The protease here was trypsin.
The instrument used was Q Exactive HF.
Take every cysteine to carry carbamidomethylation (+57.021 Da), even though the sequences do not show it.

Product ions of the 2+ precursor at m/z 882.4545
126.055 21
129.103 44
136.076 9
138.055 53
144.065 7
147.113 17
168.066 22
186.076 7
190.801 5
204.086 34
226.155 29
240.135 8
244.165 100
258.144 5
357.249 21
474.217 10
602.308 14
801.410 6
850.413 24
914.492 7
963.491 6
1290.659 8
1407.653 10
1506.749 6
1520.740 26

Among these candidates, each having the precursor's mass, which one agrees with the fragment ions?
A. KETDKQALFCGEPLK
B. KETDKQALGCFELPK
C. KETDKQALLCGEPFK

B (KETDKQALGCFELPK). Series b and y, matched ions: 11 for A, 13 for B and 9 for C.

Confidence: 0.99
Annotation: 129.103 y1-H2O+, 147.113 y1+, 226.155 y2-H2O+, 240.135 b2-H2O+, 244.165 y2+, 258.144 b2+, 357.249 y3+, 474.217 b4+, 602.308 b5+, 801.410 b7+, 850.413 y7+, 914.492 b8+, 963.491 y8+, 1407.653 b12+, 1506.749 y13+, 1520.740 b13+